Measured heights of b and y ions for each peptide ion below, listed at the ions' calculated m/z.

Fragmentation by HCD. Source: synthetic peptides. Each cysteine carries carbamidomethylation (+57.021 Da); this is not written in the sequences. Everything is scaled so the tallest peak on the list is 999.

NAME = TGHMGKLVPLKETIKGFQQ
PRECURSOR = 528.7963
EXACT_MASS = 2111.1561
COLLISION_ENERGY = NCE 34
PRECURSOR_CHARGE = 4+
(147.0764 999) <y1>
(296.1353 649) <b3>
(412.7260 529) <b8++>
(824.4447 390) <b8>
(725.3763 360) <b7>
(644.8666 350) <y11++>
(612.2922 340) <b6>
(363.1918 300) <b7++>
(427.1758 300) <b4>
(607.3198 200) <y5>
(484.1973 170) <b5>
(461.2524 130) <b9++>
(539.7982 130) <y9++>
(821.4516 110) <y7>
(159.0764 100) <b2>
(646.3632 100) <b12++>
(696.8870 100) <b13++>
(306.6497 90) <b6++>
(950.4942 90) <y8>
(517.7944 80) <b10++>
(720.4039 80) <y6>
(430.2468 70) <y11+++>
(581.8419 70) <b11++>
(753.4291 70) <b14++>
(564.3273 50) <b16+++>
(656.0363 50) <b18+++>
(694.4008 50) <y12++>
(1078.5891 50) <y9>
(431.2445 40) <b12+++>
(596.3402 40) <y10++>
(1034.5815 40) <b10>
(545.3201 30) <b15+++>
(304.1635 20) <y5++>
(464.9271 20) <b13+++>

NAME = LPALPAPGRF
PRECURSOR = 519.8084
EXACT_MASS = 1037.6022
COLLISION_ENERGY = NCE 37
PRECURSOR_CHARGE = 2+
(644.3515 999) <y6>
(282.1812 430) <b3>
(166.0863 200) <y1>
(828.4727 190) <y8>
(211.1441 140) <b2>
(476.2616 120) <y4>
(757.4355 100) <y7>
(547.2987 70) <y5>
(322.6794 60) <y6++>
(925.5254 50) <y9>
(395.2653 40) <b4>
(379.2214 10) <y7++>

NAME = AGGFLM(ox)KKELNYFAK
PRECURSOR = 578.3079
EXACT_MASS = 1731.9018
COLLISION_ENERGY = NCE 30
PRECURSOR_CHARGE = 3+
(831.4396 999) <y14++>
(802.9289 851) <y13++>
(700.8840 740) <y11++>
(129.0659 518) <b2>
(644.3419 407) <y10++>
(147.1128 370) <y1>
(218.1499 333) <y2>
(186.0873 259) <b3>
(642.3246 222) <y5>
(774.4182 222) <y12++>
(884.4512 222) <y7>
(365.2183 185) <y3>
(755.4086 185) <y6>
(333.1557 148) <b4>
(528.2817 148) <y4>
(684.8527 148) <b12++>
(758.3868 148) <b13++>
(489.7575 111) <b9++>
(506.7767 111) <y8++>
(570.8242 111) <y9++>
(793.9054 111) <b14++>
(1012.5462 111) <y8>
(546.2995 74) <b10++>
(603.3210 74) <b11++>
(1140.6411 37) <y9>

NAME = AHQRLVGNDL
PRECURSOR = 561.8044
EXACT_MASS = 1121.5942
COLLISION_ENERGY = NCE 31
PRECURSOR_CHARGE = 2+
(209.1033 999) <b2>
(496.2570 789) <b9++>
(914.5054 709) <y8>
(526.2858 470) <y9++>
(705.4155 410) <b6>
(353.2114 300) <b6++>
(247.1288 240) <y2>
(438.7436 180) <b8++>
(606.3470 180) <b5>
(786.4468 170) <y7>
(876.4799 170) <b8>
(991.5068 160) <b9>
(337.1619 120) <b3>
(303.6772 110) <b5++>
(381.7221 110) <b7++>
(762.4370 110) <b7>
(493.2630 100) <b4>
(132.1019 70) <y1>
(418.1932 60) <y4>
(517.2617 60) <y5>
(361.1718 30) <y3>

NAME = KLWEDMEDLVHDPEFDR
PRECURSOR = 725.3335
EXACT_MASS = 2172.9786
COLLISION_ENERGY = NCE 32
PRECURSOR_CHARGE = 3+
(663.3097 999) <y5>
(915.3955 350) <y7>
(458.2014 310) <y7++>
(966.9070 280) <y15++>
(778.3366 240) <y6>
(175.1190 150) <y1>
(756.3454 130) <b12++>
(1047.4452 130) <b8>
(873.8674 120) <y14++>
(1023.4491 120) <y16++>
(809.3461 90) <y13++>
(1160.5293 90) <b9>
(1259.5977 90) <b10>
(242.1863 80) <b2>
(1014.4639 80) <y8>
(437.2143 60) <y3>
(751.8326 60) <y12++>
(428.2656 50) <b3>
(564.2776 50) <y9++>
(507.7356 40) <y8++>
(1242.5750 40) <y10>
(621.7911 30) <y10++>
(672.3351 30) <b5>
(698.8319 30) <b11++>
(932.4182 30) <b7>
(1127.5480 30) <y9>
(290.1459 20) <y2>
(557.3082 20) <b4>
(803.3756 20) <b6>
(1000.4407 20) <b16++>

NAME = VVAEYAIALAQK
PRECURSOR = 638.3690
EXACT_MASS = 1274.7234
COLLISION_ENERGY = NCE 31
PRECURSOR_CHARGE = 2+
(199.1441 999) <b2>
(1077.5939 959) <y10>
(877.5142 529) <y8>
(714.4509 460) <y7>
(530.3297 420) <y5>
(147.1128 380) <y1>
(270.1812 360) <b3>
(643.4138 360) <y6>
(346.2085 320) <y3>
(1006.5568 320) <y9>
(459.2926 250) <y4>
(399.2238 160) <b4>
(275.1714 110) <y2>
(439.2607 60) <y8++>
(1176.6624 60) <y11>
(633.3243 40) <b6>
(817.4454 30) <b8>

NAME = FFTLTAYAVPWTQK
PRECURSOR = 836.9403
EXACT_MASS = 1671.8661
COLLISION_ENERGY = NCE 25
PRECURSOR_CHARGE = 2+
(659.3511 999) <y5>
(992.5200 480) <y8>
(1164.6047 360) <y10>
(829.4567 330) <y7>
(1063.5571 330) <y9>
(758.4196 260) <y6>
(396.1918 220) <b3>
(295.1441 160) <b2>
(681.3607 100) <b6>
(1378.7366 100) <y12>
(376.2191 90) <y3>
(1277.6888 80) <y11>
(610.3235 50) <b5>
(1014.5295 50) <b9>
(844.4240 40) <b7>
(915.4611 40) <b8>
(275.1714 30) <y2>
(509.2758 30) <b4>
(562.2984 30) <y4>
(147.1128 20) <y1>

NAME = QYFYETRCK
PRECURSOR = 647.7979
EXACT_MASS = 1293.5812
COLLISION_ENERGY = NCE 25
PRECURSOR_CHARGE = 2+
(1003.4666 999) <y7>
(856.3982 729) <y6>
(693.3348 539) <y5>
(292.1292 519) <b2>
(564.2922 460) <y4>
(502.2369 430) <y7++>
(439.1976 320) <b3>
(574.7451 310) <b8++>
(583.7686 270) <y8++>
(428.7027 190) <y6++>
(307.1435 120) <y2>
(463.2446 110) <y3>
(1166.5299 90) <y8>
(147.1128 60) <y1>
(988.4523 50) <b7>
(602.2609 30) <b4>
(731.3035 30) <b5>
(1148.4829 30) <b8>

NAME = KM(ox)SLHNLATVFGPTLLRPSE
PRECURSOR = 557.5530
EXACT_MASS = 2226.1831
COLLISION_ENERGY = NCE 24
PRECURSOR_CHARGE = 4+
(658.3450 999) <b12++>
(601.3304 932) <y5>
(456.7611 666) <y8++>
(556.3000 613) <b10++>
(714.4145 386) <y6>
(629.8343 373) <b11++>
(506.7658 306) <b9++>
(488.2463 293) <y4>
(757.3952 280) <b14++>
(815.4622 280) <y7>
(148.0604 266) <y1>
(332.1452 186) <y3>
(420.7234 186) <b7++>
(456.2420 146) <b8++>
(485.2718 146) <y9++>
(505.2659 146) <b14+++>
(632.6890 146) <b17+++>
(364.1814 93) <b6++>
(439.2324 93) <b12+++>
(912.5149 93) <y8>
(357.7109 80) <y6++>
(558.8060 67) <y10++>
(969.5364 67) <y9>
(813.9373 53) <b15++>
(301.1689 40) <y5++>
(307.1600 40) <b5++>
(420.2253 40) <b11+++>
(613.3126 40) <b5>
(694.3826 40) <y13++>
(235.0925 27) <y2>
(471.5833 27) <b13+++>
(694.0506 27) <b19+++>
(1111.5929 27) <b10>
(542.9606 13) <b15+++>
(911.4767 13) <b8>